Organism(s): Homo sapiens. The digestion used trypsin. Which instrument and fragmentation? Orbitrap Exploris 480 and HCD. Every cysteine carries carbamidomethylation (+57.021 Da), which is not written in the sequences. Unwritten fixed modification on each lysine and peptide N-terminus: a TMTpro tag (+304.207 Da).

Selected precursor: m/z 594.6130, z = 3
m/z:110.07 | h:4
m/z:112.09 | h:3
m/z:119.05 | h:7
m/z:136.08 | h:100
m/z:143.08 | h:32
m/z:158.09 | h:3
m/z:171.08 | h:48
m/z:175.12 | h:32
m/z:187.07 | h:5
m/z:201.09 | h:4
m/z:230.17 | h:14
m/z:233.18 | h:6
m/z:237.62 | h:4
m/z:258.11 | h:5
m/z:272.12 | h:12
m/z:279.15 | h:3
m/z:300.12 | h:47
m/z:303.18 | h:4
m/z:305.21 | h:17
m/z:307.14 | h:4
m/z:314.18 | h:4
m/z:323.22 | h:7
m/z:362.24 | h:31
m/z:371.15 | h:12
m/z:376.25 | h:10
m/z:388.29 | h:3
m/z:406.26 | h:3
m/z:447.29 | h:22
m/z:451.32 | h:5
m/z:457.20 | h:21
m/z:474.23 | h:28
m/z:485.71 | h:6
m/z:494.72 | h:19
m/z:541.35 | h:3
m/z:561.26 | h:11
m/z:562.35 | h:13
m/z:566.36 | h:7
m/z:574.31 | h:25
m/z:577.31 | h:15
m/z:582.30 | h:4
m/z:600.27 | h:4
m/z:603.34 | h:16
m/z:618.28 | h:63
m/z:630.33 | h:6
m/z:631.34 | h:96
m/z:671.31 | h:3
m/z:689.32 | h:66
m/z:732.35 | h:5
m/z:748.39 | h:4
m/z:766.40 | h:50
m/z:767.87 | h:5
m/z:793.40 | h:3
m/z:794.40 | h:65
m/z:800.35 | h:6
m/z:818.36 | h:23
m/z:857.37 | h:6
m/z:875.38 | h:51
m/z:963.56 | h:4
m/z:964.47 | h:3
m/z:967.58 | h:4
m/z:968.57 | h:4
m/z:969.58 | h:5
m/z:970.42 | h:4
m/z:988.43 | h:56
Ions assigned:
175.12 y_1+ +R
474.23 y_4+ +P[Oxidation]GE
237.62 y_4++
561.26 y_5+ +S
618.28 y_6+ +G
689.32 y_7+ +A
818.36 y_8+ +E
875.38 y_9+ +G
988.43 y_10+ +P[Oxidation]
494.72 y_10++
362.24 b_1+ +G
574.31 b_3+ +PD
631.34 b_4+ +G
794.40 b_5+ +Y
964.47 b_7+ +P[Oxidation]G
158.09 y_1-NH3+
457.20 y_4-NH3+
600.27 y_6-H2O+
671.31 y_7-H2O+
800.35 y_8-H2O+
857.37 y_9-H2O+
970.42 y_10-H2O+
485.71 y_10-H2O++
603.34 a_4+
766.40 a_5+
143.08 internal-P[Oxidation]G-CO
171.08 internal-P[Oxidation]G
187.07 internal-GE
201.09 internal-EA
258.11 internal-GEA
300.12 internal-P[Oxidation]GE
371.15 internal-P[Oxidation]GEA
112.09 immonium R-NH3
136.08 immonium Y
305.21 whole tag
Possible sequences:
* GPDGYP[Oxidation]GEAGSP[Oxidation]GER, probability 75%
Observed mass: 1780.817 Da